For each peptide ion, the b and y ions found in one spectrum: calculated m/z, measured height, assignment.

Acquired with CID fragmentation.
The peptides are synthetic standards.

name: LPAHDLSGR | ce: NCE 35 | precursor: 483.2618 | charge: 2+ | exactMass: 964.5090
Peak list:
211.144; 5 [b(2)]
232.140; 1 [y(2)]
282.181; 3 [b(3)]
319.172; 4 [y(3)]
342.675; 32 [y(6)++]
378.193; 17 [y(7)++]
419.240; 5 [b(4)]
426.720; 100 [y(8)++]
432.257; 16 [y(4)]
534.267; 7 [b(5)]
547.283; 21 [y(5)]
647.351; 2 [b(6)]
684.342; 20 [y(6)]
755.379; 24 [y(7)]
852.432; 5 [y(8)]
END

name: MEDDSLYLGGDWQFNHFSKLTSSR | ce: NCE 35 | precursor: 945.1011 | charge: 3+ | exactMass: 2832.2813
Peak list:
376.117; 2 [b(3)]
450.231; 1 [y(4)]
491.144; 4 [b(4)]
531.788; 1 [y(9)++]
563.315; 2 [y(5)]
578.176; 2 [b(5)]
588.810; 1 [y(10)++]
662.344; 3 [y(11)++]
691.410; 5 [y(6)]
726.373; 3 [y(12)++]
778.442; 4 [y(7)]
819.413; 25 [y(13)++]
854.324; 8 [b(7)]
876.926; 7 [y(14)++]
905.437; 30 [y(15)++]
925.510; 10 [y(8)]
933.948; 96 [y(16)++]
967.408; 4 [b(8)]
990.490; 73 [y(17)++]
1024.429; 2 [b(9)]
1062.569; 2 [y(9)]
1071.947; 100 [b(18)++]
1081.451; 1 [b(10)]
1128.563; 24 [y(19)++]
1172.079; 22 [y(20)++]
1176.612; 2 [y(10)]
1192.536; 1 [b(20)++]
1196.478; 4 [b(11)]
1229.593; 9 [y(21)++]
1287.106; 32 [y(22)++]
1323.680; 1 [y(11)]
1351.628; 6 [y(23)++]
END

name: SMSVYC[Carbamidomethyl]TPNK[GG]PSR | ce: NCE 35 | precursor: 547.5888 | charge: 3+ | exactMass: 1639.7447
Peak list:
219.080; 10 [b(2)]
306.112; 3 [b(3)]
359.204; 5 [y(3)]
405.180; 2 [b(4)]
406.722; 5 [y(6)++]
457.246; 3 [y(7)++]
537.261; 6 [y(8)++]
618.793; 29 [y(9)++]
668.327; 17 [y(10)++]
690.308; 2 [b(11)++]
711.843; 100 [y(11)++]
715.385; 1 [y(5)]
728.274; 3 [b(6)]
812.437; 2 [y(6)]
913.485; 1 [y(7)]
END